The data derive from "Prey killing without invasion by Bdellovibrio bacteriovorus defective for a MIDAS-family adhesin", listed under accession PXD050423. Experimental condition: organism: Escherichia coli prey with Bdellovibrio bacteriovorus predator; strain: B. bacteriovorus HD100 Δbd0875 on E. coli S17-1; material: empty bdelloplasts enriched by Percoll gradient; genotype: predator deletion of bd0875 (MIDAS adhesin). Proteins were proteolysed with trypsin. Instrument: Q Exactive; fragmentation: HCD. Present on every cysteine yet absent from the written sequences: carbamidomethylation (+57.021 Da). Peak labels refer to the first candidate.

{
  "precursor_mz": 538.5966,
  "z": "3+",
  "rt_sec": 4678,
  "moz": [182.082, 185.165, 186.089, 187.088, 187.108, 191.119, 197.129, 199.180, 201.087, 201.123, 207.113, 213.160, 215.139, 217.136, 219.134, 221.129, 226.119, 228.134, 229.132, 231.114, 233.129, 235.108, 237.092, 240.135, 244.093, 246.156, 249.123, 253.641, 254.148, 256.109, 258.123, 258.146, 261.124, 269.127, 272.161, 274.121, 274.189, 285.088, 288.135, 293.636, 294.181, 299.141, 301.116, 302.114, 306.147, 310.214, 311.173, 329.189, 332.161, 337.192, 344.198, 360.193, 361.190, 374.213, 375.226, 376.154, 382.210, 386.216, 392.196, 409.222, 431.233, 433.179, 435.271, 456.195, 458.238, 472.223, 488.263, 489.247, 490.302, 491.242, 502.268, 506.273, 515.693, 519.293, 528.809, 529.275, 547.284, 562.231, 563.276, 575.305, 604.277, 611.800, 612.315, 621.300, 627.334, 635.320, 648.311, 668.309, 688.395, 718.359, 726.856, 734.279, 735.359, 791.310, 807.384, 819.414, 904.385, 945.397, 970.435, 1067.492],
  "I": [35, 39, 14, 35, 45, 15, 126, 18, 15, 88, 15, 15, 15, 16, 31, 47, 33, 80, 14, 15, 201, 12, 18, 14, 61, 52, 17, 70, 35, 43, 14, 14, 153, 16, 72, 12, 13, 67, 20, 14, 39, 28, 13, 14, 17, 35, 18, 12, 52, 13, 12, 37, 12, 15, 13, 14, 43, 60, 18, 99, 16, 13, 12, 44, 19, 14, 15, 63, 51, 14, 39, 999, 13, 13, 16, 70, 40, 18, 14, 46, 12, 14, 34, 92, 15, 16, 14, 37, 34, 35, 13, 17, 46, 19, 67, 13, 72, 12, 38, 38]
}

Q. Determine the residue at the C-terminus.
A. Arginine, written R.

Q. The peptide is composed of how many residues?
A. 14 residues in total.

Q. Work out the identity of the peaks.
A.
* 506.273 = y4
* 233.129 = internal-PY-CO
* 261.124 = internal-PY
* 409.222 = y3
* 621.300 = y5
* 228.134 = internal-GLG
* 272.161 = internal-TGL
* 253.641 = y4²⁺
* 529.275 = b6-H2O
* 807.384 = y6
* 489.247 = y4-NH3
* 332.161 = internal-APY
* 246.156 = y2
* 221.129 = a2
* 547.284 = b6
* 970.435 = y7
* 1067.492 = y8
* 254.148 = internal-TGL-H2O
* 226.119 = internal-GAP
* 288.135 = b3-H2O
* 458.238 = b5-H2O
* 562.231 = internal-PYWD
* 392.196 = y3-NH3
* 306.147 = b3
* 249.123 = b2
* 231.114 = b2-H2O
* 488.263 = y4-H2O
* 207.113 = internal-YA-CO
* 229.132 = y2-NH3
* 302.114 = internal-WD
* 376.154 = internal-DPY
* 519.293 = a6
* 604.277 = y5-NH3
* 274.121 = internal-WD-CO
* 235.108 = internal-YA

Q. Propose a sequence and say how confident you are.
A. FTGLGAPYWDPYAR 0.99

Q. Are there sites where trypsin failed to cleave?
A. No missed cleavages.

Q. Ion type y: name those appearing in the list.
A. y2, y3, y4, y5, y6, y7 and y8.